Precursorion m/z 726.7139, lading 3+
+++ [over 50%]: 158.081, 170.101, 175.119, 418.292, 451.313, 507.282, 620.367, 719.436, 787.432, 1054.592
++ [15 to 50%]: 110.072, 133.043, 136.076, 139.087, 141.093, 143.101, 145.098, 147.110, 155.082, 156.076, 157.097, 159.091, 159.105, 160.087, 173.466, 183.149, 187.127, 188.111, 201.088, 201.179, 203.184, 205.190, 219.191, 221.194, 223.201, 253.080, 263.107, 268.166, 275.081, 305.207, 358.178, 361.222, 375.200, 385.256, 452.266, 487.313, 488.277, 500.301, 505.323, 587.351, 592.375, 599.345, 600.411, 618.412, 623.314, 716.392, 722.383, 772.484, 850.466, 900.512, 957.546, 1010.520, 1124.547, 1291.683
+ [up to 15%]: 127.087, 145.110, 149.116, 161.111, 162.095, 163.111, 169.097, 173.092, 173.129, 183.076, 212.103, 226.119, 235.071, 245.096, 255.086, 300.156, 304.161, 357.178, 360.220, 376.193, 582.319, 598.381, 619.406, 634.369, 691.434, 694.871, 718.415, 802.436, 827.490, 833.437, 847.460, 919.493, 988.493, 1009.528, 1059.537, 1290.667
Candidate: [+304.2054]-W[+15.9949]LVMC[+57.0215]NPGLAEVIAER [99%]
Modified residues: an iTRAQ 8-plex tag on the N-terminus, oxidation on W1 and carbamidomethylation on C5; Theoretical neutral mass: 2177.1280 Da; Bond coverage: 15 of 15; Neutral mass: 2177.120 Da
Ions assigned:
y1 +R 175.119
y2 +E 304.161
y3 +A 375.200
y4 +I 488.277
y5 +V 587.351
y6 +E 716.392
y7 +A 787.432
y8 +L 900.512
y9 +G 957.546
y10 +P 1054.592
b1 +[+304.2054]-W[+15.9949] 507.282
b2 +L 620.367
b3 +V 719.436
b4 +M 850.466
b5 +C[+57.0215] 1010.520
b6 +N 1124.547
y3-NH3 358.178
a2 592.375
a3 691.434
internal PGL 268.166
internal AEV 300.156
imm(C(cam)) 133.043
imm(W) 159.091

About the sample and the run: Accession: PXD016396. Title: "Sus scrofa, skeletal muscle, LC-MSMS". The sample was obtained from Sus scrofa domesticus. Weaned piglets were fed a control diet (1.31% lysine), a lysine-deficient diet (0.83%), or a lysine-deficient diet followed by rescue with the control level, to test whether satellite cells and the mTORC1 pathway mediate lysine-driven muscle growth. Longissimus dorsi muscle from day 28 was analysed by 8-plex iTRAQ proteomics, with the three diet groups multiplexed in each run. Sample details: run type: fraction series; strain: Duroc x Landrace x Large White crossbred; material: longissimus dorsi skeletal muscle; multiplexed diets: control (1.31% lysine), lysine deficiency (0.83% lysine), lysine rescue, pooled reference; fraction: 8. The proteins were cleaved with trypsin. Instrument: Orbitrap Fusion, HCD.